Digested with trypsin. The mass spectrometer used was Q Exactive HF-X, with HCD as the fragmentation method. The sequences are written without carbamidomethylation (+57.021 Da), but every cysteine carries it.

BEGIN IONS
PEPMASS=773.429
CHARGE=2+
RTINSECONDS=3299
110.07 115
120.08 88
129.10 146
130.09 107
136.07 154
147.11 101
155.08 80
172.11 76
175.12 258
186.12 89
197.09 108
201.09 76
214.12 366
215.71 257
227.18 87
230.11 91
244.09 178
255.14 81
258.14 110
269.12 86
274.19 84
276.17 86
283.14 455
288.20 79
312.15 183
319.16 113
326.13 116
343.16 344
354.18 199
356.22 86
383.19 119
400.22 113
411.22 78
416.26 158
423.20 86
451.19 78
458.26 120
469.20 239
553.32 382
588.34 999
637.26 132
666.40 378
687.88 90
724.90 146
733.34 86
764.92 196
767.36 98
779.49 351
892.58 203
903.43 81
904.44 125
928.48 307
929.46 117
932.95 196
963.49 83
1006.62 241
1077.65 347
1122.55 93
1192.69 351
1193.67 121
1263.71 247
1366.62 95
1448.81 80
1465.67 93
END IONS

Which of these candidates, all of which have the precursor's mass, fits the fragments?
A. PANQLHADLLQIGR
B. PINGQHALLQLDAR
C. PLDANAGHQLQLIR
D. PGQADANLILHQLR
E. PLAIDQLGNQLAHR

D, PGQADANLILHQLR.

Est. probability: 0.99
Fragment ions:
- 175.12: y1 +R
- 288.20: y2 +L
- 416.26: y3 +Q
- 553.32: y4 +H
- 666.40: y5 +L
- 779.49: y6 +I
- 892.58: y7 +L
- 1006.62: y8 +N
- 1077.65: y9 +A
- 1192.69: y10 +D
- 1263.71: y11 +A
- 1448.81: y13 +GQ
- 724.90: y13^2
- 155.08: b2 +PG
- 283.14: b3 +Q
- 354.18: b4 +A
- 469.20: b5 +D
- 767.36: b8 +ANL
- 588.34: y10-NH3^2
- 687.88: y12-NH3^2
- 451.19: b5-H2O
- 637.26: b7-NH3
- 255.14: a3
- 764.92: parent-NH3^2
- 227.18: int LI
- 110.07: imm H